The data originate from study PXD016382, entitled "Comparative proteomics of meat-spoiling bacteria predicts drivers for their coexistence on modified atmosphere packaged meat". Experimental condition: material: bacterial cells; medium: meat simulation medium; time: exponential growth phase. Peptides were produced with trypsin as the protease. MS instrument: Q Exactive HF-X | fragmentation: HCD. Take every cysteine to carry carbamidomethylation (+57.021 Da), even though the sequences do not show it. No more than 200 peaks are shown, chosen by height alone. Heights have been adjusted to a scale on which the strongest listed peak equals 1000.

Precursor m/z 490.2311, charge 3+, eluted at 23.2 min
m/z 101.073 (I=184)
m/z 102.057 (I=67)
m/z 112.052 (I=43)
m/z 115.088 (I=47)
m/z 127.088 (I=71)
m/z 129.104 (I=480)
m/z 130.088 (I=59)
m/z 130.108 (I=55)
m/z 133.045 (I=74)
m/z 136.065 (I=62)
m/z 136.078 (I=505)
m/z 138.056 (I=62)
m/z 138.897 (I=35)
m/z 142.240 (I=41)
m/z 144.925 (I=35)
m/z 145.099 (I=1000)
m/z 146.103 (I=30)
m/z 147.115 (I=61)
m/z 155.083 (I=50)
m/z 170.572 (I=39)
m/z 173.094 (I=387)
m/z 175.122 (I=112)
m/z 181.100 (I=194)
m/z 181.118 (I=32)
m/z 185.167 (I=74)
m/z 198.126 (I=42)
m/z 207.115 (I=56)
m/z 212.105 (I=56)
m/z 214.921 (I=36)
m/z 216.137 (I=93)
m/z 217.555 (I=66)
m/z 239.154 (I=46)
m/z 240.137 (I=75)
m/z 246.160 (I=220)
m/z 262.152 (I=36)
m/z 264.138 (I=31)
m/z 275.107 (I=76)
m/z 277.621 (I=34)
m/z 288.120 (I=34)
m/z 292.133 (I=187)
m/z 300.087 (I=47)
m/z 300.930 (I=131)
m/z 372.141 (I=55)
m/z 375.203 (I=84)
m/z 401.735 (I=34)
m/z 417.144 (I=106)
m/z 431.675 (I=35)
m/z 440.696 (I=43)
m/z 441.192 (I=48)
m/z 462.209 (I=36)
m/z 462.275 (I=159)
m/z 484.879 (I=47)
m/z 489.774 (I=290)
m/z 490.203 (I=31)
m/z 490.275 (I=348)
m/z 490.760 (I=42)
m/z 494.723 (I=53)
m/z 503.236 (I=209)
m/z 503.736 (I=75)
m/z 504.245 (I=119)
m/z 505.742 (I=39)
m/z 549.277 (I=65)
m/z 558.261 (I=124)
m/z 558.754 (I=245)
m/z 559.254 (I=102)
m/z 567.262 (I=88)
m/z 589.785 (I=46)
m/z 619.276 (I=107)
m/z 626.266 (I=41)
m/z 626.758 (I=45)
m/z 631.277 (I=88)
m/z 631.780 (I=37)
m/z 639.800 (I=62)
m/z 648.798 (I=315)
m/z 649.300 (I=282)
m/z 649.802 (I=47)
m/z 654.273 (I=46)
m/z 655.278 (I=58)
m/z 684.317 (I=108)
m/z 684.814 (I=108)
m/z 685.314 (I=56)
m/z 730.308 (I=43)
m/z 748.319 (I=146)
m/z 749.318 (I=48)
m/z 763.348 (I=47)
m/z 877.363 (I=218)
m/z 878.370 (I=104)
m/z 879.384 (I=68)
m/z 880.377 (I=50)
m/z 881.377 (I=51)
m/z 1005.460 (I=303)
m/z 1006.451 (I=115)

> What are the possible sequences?
TAYQKEEDEEAR
Assignment confidence: confident, 99%

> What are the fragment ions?
| m/z | ion |
|---|---|
| 175.122 | y1 |
| 246.160 | y2 |
| 375.203 | y3 |
| 619.276 | y5 |
| 748.319 | y6 |
| 877.363 | y7 |
| 1005.460 | y8 |
| 503.236 | y8++ |
| 567.262 | y9++ |
| 648.798 | y10++ |
| 684.317 | y11++ |
| 173.094 | b2 |
| 730.308 | y6-H2O |
| 494.723 | y8-NH3++ |
| 558.261 | y9-H2O++ |
| 558.754 | y9-NH3++ |
| 155.083 | b2-H2O |
| 145.099 | a2 |
| 264.138 | int(YQ-CO) |
| 292.133 | int(YQ) |
| 549.277 | int(YQKE) |
| 101.073 | Imm-Q |
| 102.057 | Imm-E |
| 136.078 | Imm-Y |
| 146.103 | a2 13C |
| 503.736 | y8++ 13C |
| 559.254 | y9-NH3++ 13C |
| 649.300 | y10++ 13C |
| 649.802 | y10++ 13C2 |
| 684.814 | y11++ 13C |
| 685.314 | y11++ 13C2 |
| 749.318 | y6 13C |
| 878.370 | y7 13C |